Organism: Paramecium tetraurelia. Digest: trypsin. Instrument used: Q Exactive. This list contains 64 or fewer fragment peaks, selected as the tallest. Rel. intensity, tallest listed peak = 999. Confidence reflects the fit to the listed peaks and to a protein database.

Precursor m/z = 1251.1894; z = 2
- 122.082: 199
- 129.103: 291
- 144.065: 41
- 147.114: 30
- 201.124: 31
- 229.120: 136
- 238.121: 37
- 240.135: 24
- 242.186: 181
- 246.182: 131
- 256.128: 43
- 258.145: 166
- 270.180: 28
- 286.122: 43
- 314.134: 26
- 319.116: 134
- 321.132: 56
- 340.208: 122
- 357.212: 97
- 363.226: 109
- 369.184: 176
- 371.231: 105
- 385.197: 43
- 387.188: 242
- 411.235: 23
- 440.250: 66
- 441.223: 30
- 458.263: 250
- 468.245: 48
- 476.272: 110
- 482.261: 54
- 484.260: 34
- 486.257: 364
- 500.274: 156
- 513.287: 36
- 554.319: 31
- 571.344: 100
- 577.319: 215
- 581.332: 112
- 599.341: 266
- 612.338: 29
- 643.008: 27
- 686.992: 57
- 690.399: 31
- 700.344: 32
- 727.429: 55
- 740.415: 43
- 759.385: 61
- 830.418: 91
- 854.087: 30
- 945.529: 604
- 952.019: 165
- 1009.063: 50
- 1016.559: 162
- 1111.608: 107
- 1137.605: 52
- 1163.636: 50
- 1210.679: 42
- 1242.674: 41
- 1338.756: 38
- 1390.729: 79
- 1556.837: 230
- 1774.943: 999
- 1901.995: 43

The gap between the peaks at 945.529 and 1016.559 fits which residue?
A residue mass of 71.037, that of alanine (A), matches the observed gap of 71.030.

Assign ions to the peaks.
ion	m/z
y1	147.114
y2	246.182
y4	476.272
y5	577.319
y6	690.399
y9	945.529
y10	1016.559
y11	1163.636
y17	1774.943
y18^2+	952.019
b2	229.120
b4	387.188
b5	486.257
b6	599.341
b7	727.429
b11	1111.608
b12	1210.679
b13	1338.756
b15	1556.837
y1-H2O	129.103
y3-H2O	357.212
y4-H2O	458.263
b5-H2O	468.245
b6-H2O	581.332
a2	201.124
a6	571.344
prec-NH3^2+	1242.674
int. APS-H2O	238.121
int. TGV-H2O	240.135
int. LK	242.186
int. APS	256.128
int. TGV	258.145
int. GVL	270.180
int. PGM	286.122
int. TGVL	371.231
int. PGMVV	484.260

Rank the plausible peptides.
VETGVLKPGMVVQFAPSAITTEVK
Estimated confidence: 99%
Other possibilities: n/a

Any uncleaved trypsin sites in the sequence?
Zero.

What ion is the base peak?
m/z 1774.943: y17, the last 17 residues (PGMVVQFAPSAITTEVK), charge 1+.